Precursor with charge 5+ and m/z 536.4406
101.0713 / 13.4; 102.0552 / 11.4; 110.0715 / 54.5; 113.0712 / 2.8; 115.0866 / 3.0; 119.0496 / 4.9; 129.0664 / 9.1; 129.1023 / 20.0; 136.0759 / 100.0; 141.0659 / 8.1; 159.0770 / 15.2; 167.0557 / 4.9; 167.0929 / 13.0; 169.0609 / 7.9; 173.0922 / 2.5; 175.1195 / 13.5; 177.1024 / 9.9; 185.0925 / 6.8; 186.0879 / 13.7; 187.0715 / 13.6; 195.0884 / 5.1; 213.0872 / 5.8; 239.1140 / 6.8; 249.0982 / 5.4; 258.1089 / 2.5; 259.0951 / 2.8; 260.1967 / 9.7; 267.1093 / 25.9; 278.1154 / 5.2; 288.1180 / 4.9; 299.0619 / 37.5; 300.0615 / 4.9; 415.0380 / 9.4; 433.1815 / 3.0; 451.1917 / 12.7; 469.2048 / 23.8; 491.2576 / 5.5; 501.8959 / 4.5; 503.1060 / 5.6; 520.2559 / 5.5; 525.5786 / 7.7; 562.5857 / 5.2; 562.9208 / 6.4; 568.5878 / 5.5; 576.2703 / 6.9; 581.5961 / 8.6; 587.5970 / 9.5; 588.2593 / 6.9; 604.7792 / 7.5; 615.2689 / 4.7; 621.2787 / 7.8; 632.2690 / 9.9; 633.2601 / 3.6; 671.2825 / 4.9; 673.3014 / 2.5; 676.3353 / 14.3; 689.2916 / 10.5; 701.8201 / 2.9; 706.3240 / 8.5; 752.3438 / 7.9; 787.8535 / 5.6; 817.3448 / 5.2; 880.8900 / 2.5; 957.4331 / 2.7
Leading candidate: HETTYGQTGEATGHGH(cam)SGHGQSTQR
Estimated probability: 0.60
Alternatives: HETTYGQTGEATGHGHSGH(cam)GQSTQR (prob. 0.20); HETTYGQTGEATGH(cam)GHSGHGQSTQR (prob. 0.05)
Protein match: Filaggrin-2 (FLG2, Q5D862) | Taxon: Homo sapiens
Peak annotations, assuming the first: 101.0713 imm(Q); 102.0552 imm(E); 110.0715 imm(H); 136.0759 imm(Y); 141.0659 int TG-H2O; 159.0770 int TG; 167.0929 int GH-CO; 169.0609 int GE-H2O; 173.0922 int AT; 175.1195 y1; 186.0879 int GQ; 187.0715 int GE; 195.0884 int GH; 239.1140 a2; 249.0982 b2-H2O; 258.1089 int GEA; 267.1093 b2; 288.1180 int TGE; 451.1917 b4-H2O; 469.2048 b4; 491.2576 y4; 501.8959 y14^3; 525.5786 y15^3; 568.5878 y16^3; 576.2703 y10^2; 587.5970 y17^3; 588.2593 b11^2; 604.7792 y11^2; 621.2787 y18^3; 632.2690 b5; 671.2825 b6-H2O; 673.3014 y12^2; 676.3353 y6; 689.2916 b6; 701.8201 y13^2; 752.3438 y14^2; 787.8535 y15^2; 817.3448 b7; 880.8900 y17^2; 957.4331 y9

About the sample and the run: The specimen is from Homo sapiens. Conditions of this sample: material: skin stratum corneum (tape strip); clinical group: normal skin. Protein cleavage by trypsin. MS2 spectra: HCD, acquired on Q Exactive.